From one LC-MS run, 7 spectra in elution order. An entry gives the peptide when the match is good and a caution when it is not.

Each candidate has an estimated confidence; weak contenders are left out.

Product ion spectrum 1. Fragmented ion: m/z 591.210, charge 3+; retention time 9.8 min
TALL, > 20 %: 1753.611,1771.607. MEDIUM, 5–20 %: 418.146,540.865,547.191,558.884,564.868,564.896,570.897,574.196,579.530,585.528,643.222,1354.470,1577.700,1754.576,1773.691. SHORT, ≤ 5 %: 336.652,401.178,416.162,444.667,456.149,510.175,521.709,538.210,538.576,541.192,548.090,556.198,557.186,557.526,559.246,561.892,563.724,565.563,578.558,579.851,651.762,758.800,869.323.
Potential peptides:
  DQENHY(ph)TDRDY(ph)R (uncertain)
Explained peaks:
418.146,y2
643.222,y8++
1354.470,b10
444.667,y6-NH3++
585.528,parent-NH3+++
1771.607,parent

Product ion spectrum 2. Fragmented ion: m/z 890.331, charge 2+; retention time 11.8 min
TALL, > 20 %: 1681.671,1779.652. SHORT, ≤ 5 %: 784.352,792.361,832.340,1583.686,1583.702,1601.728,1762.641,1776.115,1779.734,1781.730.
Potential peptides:
  SQMTQEAS(ph)DEAEDMK (outside chance)
  S(ph)QMTQEASDEAEDMK (outside chance)
  SQMT(ph)QEASDEAEDMK (outside chance)
Positional isomers that this scan does not fully resolve.
Explained peaks (best match):
1779.652,parent

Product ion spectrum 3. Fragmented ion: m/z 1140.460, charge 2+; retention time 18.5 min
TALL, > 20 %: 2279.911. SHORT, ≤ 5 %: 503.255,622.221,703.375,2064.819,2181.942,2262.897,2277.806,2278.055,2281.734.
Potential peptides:
  SQS(ph)PAASDC(cam)SSSSSSASLPSSGR (uncertain)
Explained peaks:
503.255,y5
703.375,y7
2064.819,y21
622.221,b6
2279.911,parent

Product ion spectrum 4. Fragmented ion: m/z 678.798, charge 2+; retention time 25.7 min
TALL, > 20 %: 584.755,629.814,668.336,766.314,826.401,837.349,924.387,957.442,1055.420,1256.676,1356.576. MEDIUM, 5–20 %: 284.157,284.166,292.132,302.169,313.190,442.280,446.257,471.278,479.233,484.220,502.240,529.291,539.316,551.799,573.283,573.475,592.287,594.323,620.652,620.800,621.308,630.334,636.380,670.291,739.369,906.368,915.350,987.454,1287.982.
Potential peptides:
  TSLMSAES(ph)PTPR (uncertain)
  TSLMSAESPT(ph)PR (uncertain)
Positional isomers that this scan does not fully resolve.
Explained peaks (best match):
766.314,y6
837.349,y7
924.387,y8
1055.420,y9
584.755,y10++
302.169,b3
668.336,y6-H3PO4
739.369,y7-H3PO4
826.401,y8-H3PO4
906.368,y8-H2O
957.442,y9-H3PO4
479.233,y9-H3PO4++
284.157,b3-H2O
502.240,b5-H2O
987.454,b10-H3PO4
629.814,parent-H3PO4++
670.291,parent-NH3++
1356.576,parent

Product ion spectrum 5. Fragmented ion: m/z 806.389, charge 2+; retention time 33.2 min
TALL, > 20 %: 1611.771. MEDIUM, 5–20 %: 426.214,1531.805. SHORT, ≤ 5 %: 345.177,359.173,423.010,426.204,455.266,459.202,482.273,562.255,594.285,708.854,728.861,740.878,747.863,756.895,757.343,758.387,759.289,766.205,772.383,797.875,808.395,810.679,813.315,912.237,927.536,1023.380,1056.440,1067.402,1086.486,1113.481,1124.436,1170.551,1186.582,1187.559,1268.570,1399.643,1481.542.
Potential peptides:
  GRPDPYAY(ph)IPLNR (outside chance)
  GRPDPY(ph)AYIPLNR (outside chance)
Positional isomers that this scan does not fully resolve.
Explained peaks (best match):
1186.582,y9
426.214,b4
1113.481,b9
482.273,y4-NH3
797.875,parent-NH3++
1611.771,parent

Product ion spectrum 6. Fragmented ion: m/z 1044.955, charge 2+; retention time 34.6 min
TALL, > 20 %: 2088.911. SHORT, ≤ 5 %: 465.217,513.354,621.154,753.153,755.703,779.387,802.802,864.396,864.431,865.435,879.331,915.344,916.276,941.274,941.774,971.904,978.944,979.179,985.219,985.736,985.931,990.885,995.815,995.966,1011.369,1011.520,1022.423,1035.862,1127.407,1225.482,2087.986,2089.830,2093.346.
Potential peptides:
  SMGTGDT(ph)PGLEVPSS(ph)PLRK (outside chance)
  S(ph)MGTGDTPGLEVPSS(ph)PLRK (outside chance)
  SMGTGDT(ph)PGLEVPS(ph)SPLRK (outside chance)
Positional isomers that this scan does not fully resolve.
Explained peaks (best match):
513.354,y4
864.431,y7
1225.482,b12
971.904,b18++
779.387,y14-H3PO4++
995.966,parent-H3PO4++
2088.911,parent

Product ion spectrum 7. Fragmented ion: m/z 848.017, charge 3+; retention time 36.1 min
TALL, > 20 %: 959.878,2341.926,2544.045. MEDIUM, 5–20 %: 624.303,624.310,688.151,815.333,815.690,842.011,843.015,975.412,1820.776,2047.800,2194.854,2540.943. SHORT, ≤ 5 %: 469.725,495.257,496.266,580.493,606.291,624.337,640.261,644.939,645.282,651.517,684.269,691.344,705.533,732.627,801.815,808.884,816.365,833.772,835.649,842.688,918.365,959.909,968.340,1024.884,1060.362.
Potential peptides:
  VTFFEPGSGDENGTS(ph)NKEDEFR (outside chance)
  VTFFEPGSGDENGT(ph)SNKEDEFR (outside chance)
  VTFFEPGS(ph)GDENGTSNKEDEFR (outside chance)
Positional isomers that this scan does not fully resolve.
Explained peaks (best match):
959.878,y17++
2047.800,y18
2194.854,y19
2341.926,y20
495.257,b4
624.303,b5
801.815,y13-H2O++
1820.776,y17-H3PO4
975.412,y18-H3PO4++
606.291,b5-H2O
842.011,parent-H2O+++

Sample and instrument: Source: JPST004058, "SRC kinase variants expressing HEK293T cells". Taxonomy: Homo sapiens. Experimental condition: strain: HEK293T; material: cell lysate; extract: TiO2 phosphopeptide enrichment. Peptides were produced with trypsin as the protease.